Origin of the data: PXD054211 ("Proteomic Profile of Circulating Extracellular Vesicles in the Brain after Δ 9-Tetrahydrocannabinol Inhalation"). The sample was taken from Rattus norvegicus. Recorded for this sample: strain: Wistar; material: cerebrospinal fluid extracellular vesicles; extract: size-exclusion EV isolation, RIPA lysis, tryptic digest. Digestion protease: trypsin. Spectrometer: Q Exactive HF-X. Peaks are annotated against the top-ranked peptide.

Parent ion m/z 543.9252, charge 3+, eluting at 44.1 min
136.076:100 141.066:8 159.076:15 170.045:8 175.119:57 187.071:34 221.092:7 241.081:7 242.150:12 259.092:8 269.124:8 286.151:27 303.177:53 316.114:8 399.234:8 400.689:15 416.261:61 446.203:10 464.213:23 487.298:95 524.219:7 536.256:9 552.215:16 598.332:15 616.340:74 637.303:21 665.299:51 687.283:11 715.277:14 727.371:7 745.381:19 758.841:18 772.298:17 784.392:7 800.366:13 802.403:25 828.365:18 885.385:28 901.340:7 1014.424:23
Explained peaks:
175.119 y1 +R
303.177 y2 +Q
416.261 y3 +L
487.298 y4 +A
616.340 y5 +E
745.381 y6 +E
802.403 y7 +G
758.841 y14++
536.256 b6
665.299 b7 +E
828.365 b8 +Y
885.385 b9 +G
1014.424 b10 +E
286.151 y2-NH3
399.234 y3-NH3
598.332 y5-H2O
727.371 y6-H2O
784.392 y7-H2O
637.303 a7
800.366 a8
159.076 internal GE-CO
187.071 internal GE
221.092 internal YG
241.081 internal EE-H2O
242.150 internal LQ
259.092 internal EE
316.114 internal GEE
136.076 immonium Y
Putative peptide: IGGH(cam)GGEYGEEALQR (0.40); alternatively (cam)-IGGHGGEYGEEALQR (0.30)
Localization is not certain.
Neutral mass: 1628.754 Da